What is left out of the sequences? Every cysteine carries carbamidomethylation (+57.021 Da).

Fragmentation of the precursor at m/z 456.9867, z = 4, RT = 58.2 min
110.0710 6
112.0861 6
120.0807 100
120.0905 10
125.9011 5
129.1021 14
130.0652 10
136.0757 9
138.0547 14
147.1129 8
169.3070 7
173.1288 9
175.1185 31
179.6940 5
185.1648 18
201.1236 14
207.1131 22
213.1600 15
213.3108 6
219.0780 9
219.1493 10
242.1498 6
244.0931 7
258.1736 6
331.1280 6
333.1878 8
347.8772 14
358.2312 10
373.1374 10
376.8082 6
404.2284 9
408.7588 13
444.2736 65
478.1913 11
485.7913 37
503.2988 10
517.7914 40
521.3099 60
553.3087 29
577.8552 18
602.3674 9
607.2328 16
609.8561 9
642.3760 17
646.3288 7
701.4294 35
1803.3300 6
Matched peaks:
175.1185	y1 +R
258.1736	y4^2+ +ALR
358.2312	y6^2+ +VT
408.7588	y7^2+ +T
444.2736	y8^2+ +A
517.7914	y9^2+ +M[+15.9949]
553.3087	y10^2+ +A
609.8561	y11^2+ +I
478.1913	b4
607.2328	b5 +E
485.7913	y9-64^2+
521.3099	y10-64^2+
577.8552	y11-64^2+
207.1131	a2
173.1288	int TV-28
201.1236	int TV
219.0780	int AM[+15.9949]
244.0931	int NE
373.1374	int NEE
112.0861	R-17 immonium
120.0807	F immonium
Candidates: {"FSNEEIAM[+15.9949]ATVTALRR": "very high"}
Modified residues: oxidation on M8; Chemical formula: C77H129N23O26S; Calculated monoisotopic mass: 1823.9200 Da; Precursor error: -1.3 ppm; Intensity explained: 66%; Backbone bonds with an ion: 9 of 15

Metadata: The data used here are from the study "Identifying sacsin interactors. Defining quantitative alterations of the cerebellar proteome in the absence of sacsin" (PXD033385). The study's record names Homo sapiens and Mus musculus. The sample: strain: C57BL/6; material: cerebellum; genotype: Sacs knockout; extract: whole tissue lysate (8 M urea); method: Orbitrap Exploris 480. Peptides were generated by digestion with trypsin. Fragmentation used: HCD.